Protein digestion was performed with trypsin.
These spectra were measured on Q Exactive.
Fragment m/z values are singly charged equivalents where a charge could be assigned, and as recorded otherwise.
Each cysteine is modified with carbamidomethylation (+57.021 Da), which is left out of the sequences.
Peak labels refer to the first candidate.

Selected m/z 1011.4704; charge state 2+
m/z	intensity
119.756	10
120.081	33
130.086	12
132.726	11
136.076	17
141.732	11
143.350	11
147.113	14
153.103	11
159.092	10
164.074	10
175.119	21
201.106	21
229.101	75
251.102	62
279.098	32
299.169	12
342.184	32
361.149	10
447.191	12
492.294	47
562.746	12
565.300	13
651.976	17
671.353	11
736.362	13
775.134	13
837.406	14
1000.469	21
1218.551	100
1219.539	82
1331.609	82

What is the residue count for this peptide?
Residues: 17.

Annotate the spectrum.
y1 (175.119) | y4 (492.294) | y6 (736.362) | y7 (837.406) | y8 (1000.469) | y10 (1218.551) | y11 (1331.609) | b2 (279.098) | b4 (447.191) | a2 (251.102) | PM-CO internal (201.106) | PM internal (229.101) | PML internal (342.184) | Imm-F (120.081) | Imm-Y (136.076)

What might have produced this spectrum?
- DYAPMLLSMYTEDFGLR (99%)